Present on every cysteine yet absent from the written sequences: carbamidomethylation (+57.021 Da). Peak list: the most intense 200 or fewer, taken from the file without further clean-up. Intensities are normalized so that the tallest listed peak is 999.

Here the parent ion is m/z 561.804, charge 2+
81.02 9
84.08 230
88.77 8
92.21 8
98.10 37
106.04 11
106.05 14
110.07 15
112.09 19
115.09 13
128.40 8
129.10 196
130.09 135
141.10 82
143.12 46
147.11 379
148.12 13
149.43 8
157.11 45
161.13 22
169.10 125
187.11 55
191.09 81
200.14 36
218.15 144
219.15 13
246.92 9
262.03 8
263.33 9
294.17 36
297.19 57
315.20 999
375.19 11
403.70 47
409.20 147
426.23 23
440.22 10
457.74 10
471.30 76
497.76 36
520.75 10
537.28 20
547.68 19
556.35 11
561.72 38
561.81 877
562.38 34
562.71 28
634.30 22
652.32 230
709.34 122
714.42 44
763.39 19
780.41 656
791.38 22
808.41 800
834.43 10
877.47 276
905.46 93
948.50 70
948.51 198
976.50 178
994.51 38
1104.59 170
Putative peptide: RHDKDGVPAK
Conf.: 0.99
Other contenders: n/a
Chemical formula: C47H79N17O15
Backbone bonds with an ion: 7 of 9
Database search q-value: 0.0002
Taxon: Streptomyces rimosus
Peaks accounted for:
84.08: immonium K-NH3
110.07: immonium H
112.09: immonium R-NH3
129.10: y1-H2O
130.09: y1-NH3
141.10: int. PA-CO
147.11: y1
148.12: y1 13C
169.10: int. PA
200.14: y2-H2O
218.15: y2
219.15: y2 13C
294.17: b2
297.19: y3-H2O
315.20: y3
409.20: b3
471.30: y5
561.81: prec²⁺
634.30: b5-H2O
652.32: b5
709.34: b6
714.42: y7
780.41: a7
791.38: b7-NH3
808.41: b7
877.47: a8
905.46: b8
948.50: y9-H2O
948.51: a9
976.50: b9

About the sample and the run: The sample material stems from Streptomyces rimosus subsp. rimosus. Experimental condition: material: cells. The sample was digested using trypsin. The spectra were recorded on Q Exactive HF. Fragment m/z values are singly charged equivalents where a charge could be assigned, and as recorded otherwise.